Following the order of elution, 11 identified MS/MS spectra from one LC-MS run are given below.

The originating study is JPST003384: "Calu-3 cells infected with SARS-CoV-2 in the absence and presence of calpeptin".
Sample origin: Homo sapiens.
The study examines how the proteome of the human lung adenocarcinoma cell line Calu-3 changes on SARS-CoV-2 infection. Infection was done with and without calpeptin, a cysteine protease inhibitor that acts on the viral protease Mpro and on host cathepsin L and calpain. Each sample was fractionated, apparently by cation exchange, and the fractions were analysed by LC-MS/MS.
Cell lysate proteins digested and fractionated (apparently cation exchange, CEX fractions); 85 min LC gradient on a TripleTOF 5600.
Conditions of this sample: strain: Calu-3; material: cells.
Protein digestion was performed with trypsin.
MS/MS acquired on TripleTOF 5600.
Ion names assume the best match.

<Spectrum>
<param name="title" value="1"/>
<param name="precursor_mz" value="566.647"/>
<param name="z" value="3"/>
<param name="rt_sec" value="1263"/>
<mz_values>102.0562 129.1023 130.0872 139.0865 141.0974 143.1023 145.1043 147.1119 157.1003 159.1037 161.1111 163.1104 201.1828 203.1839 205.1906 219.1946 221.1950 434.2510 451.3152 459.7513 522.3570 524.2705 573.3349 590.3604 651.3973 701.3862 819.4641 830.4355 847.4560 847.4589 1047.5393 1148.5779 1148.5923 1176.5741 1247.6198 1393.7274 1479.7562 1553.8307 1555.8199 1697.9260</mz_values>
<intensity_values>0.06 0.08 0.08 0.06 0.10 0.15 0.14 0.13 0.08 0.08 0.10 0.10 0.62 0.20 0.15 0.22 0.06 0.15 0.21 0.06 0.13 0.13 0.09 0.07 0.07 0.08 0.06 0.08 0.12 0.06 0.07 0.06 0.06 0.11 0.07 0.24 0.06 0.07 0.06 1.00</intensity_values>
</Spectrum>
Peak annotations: 102.0562 imm(E); 434.2510 b1; 451.3152 y1; 459.7513 b5(2+); 522.3570 y2; 524.2705 b6(2+); 573.3349 b2-17; 590.3604 b2; 651.3973 y3; 701.3862 b3-17; 819.4641 a4; 830.4355 b4-17; 847.4589 b4; 1047.5393 b6; 1148.5923 a7; 1176.5741 b7; 1247.6198 b8; 1697.9260 p
Assignment: (+304.21)-ERQEAEEAK(+304.21) 0.99

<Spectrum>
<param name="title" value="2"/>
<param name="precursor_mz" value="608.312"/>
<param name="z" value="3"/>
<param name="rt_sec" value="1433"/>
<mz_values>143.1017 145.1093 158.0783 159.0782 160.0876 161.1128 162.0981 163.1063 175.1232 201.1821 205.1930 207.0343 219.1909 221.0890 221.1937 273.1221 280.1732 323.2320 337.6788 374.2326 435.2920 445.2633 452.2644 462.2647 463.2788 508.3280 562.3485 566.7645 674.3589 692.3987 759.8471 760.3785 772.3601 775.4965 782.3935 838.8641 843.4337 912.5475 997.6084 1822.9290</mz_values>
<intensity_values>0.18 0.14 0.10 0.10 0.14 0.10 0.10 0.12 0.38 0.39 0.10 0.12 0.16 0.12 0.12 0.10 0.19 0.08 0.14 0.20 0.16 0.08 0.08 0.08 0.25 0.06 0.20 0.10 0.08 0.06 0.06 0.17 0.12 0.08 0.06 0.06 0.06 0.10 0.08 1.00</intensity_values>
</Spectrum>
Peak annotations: 280.1732 y4(2+); 337.6788 y5(2+); 435.2920 a2; 445.2633 b2-18; 463.2788 b2; 562.3485 b3; 566.7645 y10(2+); 674.3589 y5; 772.3601 y6-17
Assignment: (+304.21)-SAVESGQADDERVR 0.90

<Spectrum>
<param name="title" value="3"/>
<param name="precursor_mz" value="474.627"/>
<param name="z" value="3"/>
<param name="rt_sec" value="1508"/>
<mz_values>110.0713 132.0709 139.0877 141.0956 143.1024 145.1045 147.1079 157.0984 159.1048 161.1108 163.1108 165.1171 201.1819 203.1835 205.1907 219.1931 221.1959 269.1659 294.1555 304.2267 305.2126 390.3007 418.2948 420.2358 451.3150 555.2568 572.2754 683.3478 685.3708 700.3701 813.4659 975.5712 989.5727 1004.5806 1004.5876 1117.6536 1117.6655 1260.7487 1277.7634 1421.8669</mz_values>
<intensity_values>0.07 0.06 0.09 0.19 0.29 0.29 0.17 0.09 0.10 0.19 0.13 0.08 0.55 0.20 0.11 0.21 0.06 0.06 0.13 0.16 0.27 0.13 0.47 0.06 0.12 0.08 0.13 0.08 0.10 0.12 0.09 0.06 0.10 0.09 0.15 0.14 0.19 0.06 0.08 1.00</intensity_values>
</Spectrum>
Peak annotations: 305.2126 cleaved tag; 390.3007 a1; 418.2948 b1; 451.3150 y1; 1004.5806 y6; 1421.8669 p
Assignment: (+304.21)-LPGRENK(+304.21) 0.85; alternatively anything else 0.15

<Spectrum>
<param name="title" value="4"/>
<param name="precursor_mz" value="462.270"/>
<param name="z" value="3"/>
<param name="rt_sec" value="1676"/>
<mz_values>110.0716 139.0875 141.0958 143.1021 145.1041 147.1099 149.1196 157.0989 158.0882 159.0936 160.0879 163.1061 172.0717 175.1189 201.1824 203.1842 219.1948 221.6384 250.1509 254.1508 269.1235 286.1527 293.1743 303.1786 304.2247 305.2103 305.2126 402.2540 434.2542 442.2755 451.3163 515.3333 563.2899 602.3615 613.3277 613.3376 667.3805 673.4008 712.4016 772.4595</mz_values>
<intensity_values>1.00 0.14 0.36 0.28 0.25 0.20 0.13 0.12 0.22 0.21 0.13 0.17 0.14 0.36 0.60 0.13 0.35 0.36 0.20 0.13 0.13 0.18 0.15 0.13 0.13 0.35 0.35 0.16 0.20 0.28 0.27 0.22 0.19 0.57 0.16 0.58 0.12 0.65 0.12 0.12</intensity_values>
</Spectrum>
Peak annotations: 110.0716 imm(H); 172.0717 internal-GN; 175.1189 y1; 221.6384 b1(2+); 250.1509 b2(2+); 286.1527 y2-17; 293.1743 y5-17(2+); 303.1786 y2; 305.2126 cleaved tag; 442.2755 b1; 515.3333 y4; 602.3615 y5; 613.3376 b3; 673.4008 y6; 712.4016 b4; 772.4595 y7
Assignment: (+304.21)-HGNVASLVQR 0.99

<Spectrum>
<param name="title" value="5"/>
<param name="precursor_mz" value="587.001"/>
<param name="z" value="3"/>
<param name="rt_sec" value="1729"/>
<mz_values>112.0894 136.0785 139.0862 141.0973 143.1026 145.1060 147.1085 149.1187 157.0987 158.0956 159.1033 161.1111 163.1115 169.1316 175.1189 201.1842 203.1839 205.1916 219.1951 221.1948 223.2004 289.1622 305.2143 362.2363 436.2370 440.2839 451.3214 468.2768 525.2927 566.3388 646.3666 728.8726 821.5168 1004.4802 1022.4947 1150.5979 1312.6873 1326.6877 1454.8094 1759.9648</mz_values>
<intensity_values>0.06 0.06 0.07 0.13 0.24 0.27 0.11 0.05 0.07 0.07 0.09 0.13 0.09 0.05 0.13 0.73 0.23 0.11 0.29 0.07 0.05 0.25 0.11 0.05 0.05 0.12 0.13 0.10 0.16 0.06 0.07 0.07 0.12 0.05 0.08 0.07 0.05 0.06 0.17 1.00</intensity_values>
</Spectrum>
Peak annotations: 136.0785 imm(Y); 305.2143 cleaved tag; 440.2839 a1; 451.3214 y1; 468.2768 b1; 525.2927 b2; 566.3388 y2; 646.3666 y9(2+); 821.5168 y4
Assignment: (+304.21)-YGVQADRVDK(+304.21) 0.90

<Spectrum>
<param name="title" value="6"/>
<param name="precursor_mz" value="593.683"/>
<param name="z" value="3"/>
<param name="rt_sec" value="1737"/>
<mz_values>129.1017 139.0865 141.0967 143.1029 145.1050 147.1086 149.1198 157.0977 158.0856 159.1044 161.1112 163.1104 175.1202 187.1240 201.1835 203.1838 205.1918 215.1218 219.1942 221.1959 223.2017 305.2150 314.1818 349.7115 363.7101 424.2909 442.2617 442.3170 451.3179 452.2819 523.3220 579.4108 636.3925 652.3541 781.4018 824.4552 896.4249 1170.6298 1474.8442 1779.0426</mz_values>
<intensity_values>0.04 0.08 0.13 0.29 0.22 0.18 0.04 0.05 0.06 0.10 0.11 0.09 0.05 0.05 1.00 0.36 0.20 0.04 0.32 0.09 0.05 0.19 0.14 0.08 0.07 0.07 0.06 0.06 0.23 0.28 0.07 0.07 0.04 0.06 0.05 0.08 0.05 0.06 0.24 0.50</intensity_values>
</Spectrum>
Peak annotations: 305.2150 cleaved tag; 424.2909 a1; 442.3170 y2(2+); 451.3179 y1; 452.2819 b1; 523.3220 b2; 652.3541 b3; 781.4018 b4; 896.4249 b5; 1779.0426 p
Assignment: (+304.21)-FAEEDK(+304.21)K(+304.21) 0.90

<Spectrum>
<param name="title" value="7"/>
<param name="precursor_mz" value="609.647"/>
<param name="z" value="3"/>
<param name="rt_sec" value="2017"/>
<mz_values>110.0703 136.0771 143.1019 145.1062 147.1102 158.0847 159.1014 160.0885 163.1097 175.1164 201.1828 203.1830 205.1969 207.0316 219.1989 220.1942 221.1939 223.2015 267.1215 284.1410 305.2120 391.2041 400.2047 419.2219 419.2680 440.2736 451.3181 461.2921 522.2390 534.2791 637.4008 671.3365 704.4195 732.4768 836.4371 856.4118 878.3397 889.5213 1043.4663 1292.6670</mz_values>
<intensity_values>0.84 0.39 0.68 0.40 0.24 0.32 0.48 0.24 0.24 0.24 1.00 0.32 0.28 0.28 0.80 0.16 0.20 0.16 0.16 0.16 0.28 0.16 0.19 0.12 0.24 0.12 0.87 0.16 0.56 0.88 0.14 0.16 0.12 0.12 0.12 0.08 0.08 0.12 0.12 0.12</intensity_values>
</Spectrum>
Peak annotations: 110.0703 imm(H); 305.2120 cleaved tag; 391.2041 b4-18(2+); 400.2047 b4(2+); 451.3181 y1; 522.2390 b6(2+); 534.2791 b2; 637.4008 y2; 671.3365 b3; 1043.4663 b6
Assignment: (+304.21)-NDHQEDFWK(+304.21) 0.99

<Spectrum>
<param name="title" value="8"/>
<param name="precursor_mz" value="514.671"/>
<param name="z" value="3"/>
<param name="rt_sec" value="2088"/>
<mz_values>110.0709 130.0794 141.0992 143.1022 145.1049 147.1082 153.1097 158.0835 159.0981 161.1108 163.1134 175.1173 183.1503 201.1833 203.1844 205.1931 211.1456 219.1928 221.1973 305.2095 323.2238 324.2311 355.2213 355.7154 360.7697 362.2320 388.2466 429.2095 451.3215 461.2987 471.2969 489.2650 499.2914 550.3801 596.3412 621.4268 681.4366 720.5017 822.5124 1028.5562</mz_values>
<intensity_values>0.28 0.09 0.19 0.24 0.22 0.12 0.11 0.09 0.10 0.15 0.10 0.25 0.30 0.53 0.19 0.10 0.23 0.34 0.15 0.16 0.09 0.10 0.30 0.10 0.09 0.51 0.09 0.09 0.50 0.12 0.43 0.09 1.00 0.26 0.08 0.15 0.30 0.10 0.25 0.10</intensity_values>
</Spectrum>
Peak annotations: 110.0709 imm(H); 183.1503 internal-PL-28; 211.1456 internal-PL; 324.2311 internal-PLL; 355.2213 b4(2+); 362.2320 b1; 451.3215 y1; 461.2987 b6(2+); 471.2969 a2; 499.2914 b2; 550.3801 y2; 596.3412 b3; 621.4268 y3; 720.5017 y4; 822.5124 b5
Assignment: (+304.21)-GHPLLVAVK(+304.21) 0.99

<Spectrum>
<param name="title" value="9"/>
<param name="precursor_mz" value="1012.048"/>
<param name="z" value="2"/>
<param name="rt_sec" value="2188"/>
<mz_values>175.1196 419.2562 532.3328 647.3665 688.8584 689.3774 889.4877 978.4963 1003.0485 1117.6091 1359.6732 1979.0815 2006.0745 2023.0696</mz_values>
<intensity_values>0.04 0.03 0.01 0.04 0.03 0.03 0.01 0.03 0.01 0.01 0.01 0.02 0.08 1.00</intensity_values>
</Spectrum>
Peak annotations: 175.1196 y1; 419.2562 b1; 532.3328 b2; 647.3665 b3; 688.8584 y11(2+); 889.4877 b5; 978.4963 y8; 1003.0485 p-18(2+); 2023.0696 p
Assignment: (+304.21)-NLDIERPTYTNLNR 0.90

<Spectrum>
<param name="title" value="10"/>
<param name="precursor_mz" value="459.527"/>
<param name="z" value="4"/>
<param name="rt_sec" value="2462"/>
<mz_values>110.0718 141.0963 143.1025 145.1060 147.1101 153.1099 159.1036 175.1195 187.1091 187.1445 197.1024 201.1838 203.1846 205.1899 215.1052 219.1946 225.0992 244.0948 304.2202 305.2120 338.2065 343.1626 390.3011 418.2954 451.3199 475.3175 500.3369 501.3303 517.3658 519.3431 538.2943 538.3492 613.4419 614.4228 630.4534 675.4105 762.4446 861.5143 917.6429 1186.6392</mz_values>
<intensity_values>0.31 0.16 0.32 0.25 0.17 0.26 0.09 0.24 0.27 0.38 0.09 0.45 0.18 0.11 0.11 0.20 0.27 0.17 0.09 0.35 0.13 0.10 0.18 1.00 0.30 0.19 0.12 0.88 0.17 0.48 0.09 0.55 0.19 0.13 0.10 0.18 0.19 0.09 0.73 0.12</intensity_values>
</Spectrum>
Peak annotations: 110.0718 imm(H); 187.1091 internal-VS; 197.1024 internal-SH-28; 225.0992 internal-SH; 244.0948 internal-QD; 305.2120 cleaved tag; 338.2065 y3(2+); 343.1626 internal-QDV; 390.3011 a1; 418.2954 b1; 451.3199 y1; 501.3303 b2-18; 519.3431 b2; 538.3492 y2; 614.4228 b3-18; 675.4105 y3; 762.4446 y4; 861.5143 y5; 1186.6392 y8-17
Assignment: (+304.21)-ITLQDVVSHSK(+304.21) 0.99

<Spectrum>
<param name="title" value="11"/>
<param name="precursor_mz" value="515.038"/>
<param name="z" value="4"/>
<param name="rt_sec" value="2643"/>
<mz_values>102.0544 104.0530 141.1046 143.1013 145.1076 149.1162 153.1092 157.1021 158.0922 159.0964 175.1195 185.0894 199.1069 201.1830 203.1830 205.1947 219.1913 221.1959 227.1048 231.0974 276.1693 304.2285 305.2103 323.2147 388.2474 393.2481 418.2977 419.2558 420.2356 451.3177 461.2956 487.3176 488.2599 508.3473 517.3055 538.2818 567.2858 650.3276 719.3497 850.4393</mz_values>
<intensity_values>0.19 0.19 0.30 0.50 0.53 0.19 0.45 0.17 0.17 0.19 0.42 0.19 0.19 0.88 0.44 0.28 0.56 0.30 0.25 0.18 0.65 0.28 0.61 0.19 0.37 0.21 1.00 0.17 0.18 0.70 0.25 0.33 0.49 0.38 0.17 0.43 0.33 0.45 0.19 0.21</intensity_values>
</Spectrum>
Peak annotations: 102.0544 imm(E); 158.0922 y1-17; 175.1195 y1; 276.1693 y2; 305.2103 cleaved tag; 418.2977 b1; 567.2858 b2; 650.3276 b3-18
Assignment: (+304.21)-LC(+45.99)TENLLK(+304.21)PDTR 0.90